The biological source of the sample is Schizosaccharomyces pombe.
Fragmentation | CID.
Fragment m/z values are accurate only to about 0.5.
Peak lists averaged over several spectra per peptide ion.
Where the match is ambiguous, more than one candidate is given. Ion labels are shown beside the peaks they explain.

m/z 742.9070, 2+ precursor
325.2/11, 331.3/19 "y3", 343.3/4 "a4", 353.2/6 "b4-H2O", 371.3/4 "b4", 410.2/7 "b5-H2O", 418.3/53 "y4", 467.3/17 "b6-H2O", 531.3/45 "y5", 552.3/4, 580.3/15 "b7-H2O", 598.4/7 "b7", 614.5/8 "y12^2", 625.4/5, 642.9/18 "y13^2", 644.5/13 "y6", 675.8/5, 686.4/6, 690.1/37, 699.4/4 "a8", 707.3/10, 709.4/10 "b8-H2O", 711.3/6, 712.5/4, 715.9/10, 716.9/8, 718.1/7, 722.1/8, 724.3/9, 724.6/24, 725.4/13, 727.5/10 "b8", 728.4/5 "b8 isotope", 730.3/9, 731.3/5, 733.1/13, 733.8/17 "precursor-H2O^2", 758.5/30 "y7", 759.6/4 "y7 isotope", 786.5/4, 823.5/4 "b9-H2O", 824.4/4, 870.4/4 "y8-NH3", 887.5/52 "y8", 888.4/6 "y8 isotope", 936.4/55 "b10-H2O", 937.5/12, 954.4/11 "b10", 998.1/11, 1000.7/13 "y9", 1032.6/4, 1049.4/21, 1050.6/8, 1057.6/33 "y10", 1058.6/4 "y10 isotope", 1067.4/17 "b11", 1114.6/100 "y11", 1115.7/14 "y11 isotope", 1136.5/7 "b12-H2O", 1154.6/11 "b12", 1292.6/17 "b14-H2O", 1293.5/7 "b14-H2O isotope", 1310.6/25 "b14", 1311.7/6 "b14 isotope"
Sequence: EAGIGGLENIISGVR
Est. probability: 99%
Competing matches: -
Theoretical neutral mass: 1483.7995 Da
Share of listed intensity explained: 73%
Bonds covered: 12 of 14
Source protein: Protein sly1 (sly1, O74534)
Residues: 513-527
Organism: Schizosaccharomyces pombe